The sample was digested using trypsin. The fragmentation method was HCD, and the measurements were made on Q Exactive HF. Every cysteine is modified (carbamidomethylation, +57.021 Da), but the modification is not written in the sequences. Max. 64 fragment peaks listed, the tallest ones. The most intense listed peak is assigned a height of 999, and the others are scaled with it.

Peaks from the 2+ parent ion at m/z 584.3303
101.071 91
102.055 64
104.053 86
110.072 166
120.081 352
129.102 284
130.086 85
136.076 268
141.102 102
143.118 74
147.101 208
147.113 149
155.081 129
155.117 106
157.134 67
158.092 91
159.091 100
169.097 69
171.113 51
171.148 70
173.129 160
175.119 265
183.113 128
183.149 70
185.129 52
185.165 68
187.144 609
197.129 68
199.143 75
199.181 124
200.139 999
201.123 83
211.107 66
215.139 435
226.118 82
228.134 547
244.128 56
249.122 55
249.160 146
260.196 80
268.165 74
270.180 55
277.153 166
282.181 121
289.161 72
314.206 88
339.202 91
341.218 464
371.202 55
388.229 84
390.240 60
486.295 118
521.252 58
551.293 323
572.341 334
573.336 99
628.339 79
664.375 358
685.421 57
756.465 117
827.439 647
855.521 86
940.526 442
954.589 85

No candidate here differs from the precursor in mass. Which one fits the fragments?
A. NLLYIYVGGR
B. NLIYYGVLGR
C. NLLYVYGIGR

NLLYIYVGGR, listed as A.

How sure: very strong, 99%
Interpreted peaks: immonium Y (136.076), y1-NH3 (158.092), y1 (175.119), a2 (200.139), b2-NH3 (211.107), b2 (228.134), int LY-CO (249.160), int LY (277.153), y3 (289.161), b3 (341.218), y4-NH3 (371.202), y4 (388.229), int LLY (390.240), y5 (551.293), y6 (664.375), y7 (827.439), y8 (940.526)
Probable co-eluting peptide: TIVVALPIQSK (2+, m/z 584.87): y1 (147.113), b2 (215.139), b3 (314.206), y5 (572.341), y6 (685.421), y7 (756.465)